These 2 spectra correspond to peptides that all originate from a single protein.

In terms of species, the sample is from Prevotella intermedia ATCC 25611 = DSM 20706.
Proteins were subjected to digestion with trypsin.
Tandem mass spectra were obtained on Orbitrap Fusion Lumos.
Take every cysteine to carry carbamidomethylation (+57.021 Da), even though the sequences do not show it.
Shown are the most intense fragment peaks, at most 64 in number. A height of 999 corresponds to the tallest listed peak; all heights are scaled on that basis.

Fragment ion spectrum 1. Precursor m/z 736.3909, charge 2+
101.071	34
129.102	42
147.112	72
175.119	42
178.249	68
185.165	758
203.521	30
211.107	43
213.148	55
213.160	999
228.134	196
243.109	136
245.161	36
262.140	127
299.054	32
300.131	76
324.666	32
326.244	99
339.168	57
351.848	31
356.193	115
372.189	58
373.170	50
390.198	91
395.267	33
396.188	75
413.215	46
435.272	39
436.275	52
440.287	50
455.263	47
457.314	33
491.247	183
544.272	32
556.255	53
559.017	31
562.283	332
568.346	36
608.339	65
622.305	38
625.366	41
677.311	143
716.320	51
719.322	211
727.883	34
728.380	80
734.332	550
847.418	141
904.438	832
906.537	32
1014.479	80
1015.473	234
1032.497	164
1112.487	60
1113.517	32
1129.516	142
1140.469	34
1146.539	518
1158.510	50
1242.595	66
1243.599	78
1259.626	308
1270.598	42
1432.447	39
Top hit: IVINQGLGDATQDK
Est. probability: 99%
Peak assignments: imm. Q = 101.071, y1-H2O = 129.102, y1 = 147.112, a2 = 185.165, b2 = 213.160, int(IN) = 228.134, int(NQ) = 243.109, y2 = 262.140, int(NQG) = 300.131, b3 = 326.244, int(INQ) = 356.193, y3-H2O = 372.189, y3-NH3 = 373.170, y3 = 390.198, int(INQG) = 413.215, b4 = 440.287, int(VINQ) = 455.263, y4 = 491.247, y5-H2O = 544.272, y5 = 562.283, b5 = 568.346, b6-NH3 = 608.339, b6 = 625.366, y6 = 677.311, y7-H2O = 716.320, precursor-NH3 2+ = 727.883, y7 = 734.332, y8 = 847.418, y9 = 904.438, y10-H2O = 1014.479, y10-NH3 = 1015.473, y10 = 1032.497, y11-NH3 = 1129.516, y11 = 1146.539, y12-NH3 = 1242.595, y12-NH3 isotope = 1243.599, y12 = 1259.626

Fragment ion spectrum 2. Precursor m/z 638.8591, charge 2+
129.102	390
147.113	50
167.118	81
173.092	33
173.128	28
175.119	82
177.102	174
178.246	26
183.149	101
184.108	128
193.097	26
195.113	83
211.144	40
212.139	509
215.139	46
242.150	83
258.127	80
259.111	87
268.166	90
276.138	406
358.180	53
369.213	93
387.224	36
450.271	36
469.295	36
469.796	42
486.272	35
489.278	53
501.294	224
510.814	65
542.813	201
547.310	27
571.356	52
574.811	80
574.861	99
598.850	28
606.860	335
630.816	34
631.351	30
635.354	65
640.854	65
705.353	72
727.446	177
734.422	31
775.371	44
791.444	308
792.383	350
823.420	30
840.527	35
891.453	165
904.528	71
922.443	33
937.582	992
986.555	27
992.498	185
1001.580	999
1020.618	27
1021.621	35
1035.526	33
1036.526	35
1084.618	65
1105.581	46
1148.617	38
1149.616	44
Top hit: KM[+15.9949]PIGVM[+15.9949]VTLR
Est. probability: 99%
Peak assignments: y1 = 175.119, b2-CH4SO = 212.139, b2-H2O = 258.127, b2-NH3 = 259.111, int(PIG) = 268.166, b2 = 276.138, int(M[+15.9949]PI) = 358.180, y7-H2O 2+ = 387.224, y9-CH4SO 2+ = 469.295, y9-CH4SO 2+ isotope = 469.796, b4 = 486.272, y9 2+ = 501.294, y10-CH4SO 2+ = 542.813, y5-CH4SO = 571.356, y10 2+ = 574.811, precursor-CH4SO 2+ = 606.860, y5 = 635.354, y7-CH4SO = 727.446, y6 = 734.422, y7 = 791.444, y8-CH4SO = 840.527, y8 = 904.528, y9-CH4SO = 937.582, y9 = 1001.580, y10-CH4SO = 1084.618, y10 = 1148.617, y10 isotope = 1149.616
Looks chimeric with: ATLTVSTDNVTR/2 at m/z 639.34, with b2 = 173.092, y4 = 489.278, y6 = 705.353, y7 = 792.383, y8 = 891.453, y9 = 992.498, y10 = 1105.581

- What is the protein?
  Large ribosomal subunit protein uL5 (rplE, A0A0H5B2S4).

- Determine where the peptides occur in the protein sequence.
  IVINQGLGDATQDK (36-49), KMPIGVMVTLR (84-94).

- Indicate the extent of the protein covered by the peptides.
  The sequence coverage is 25 of 184 residues, equal to 14%.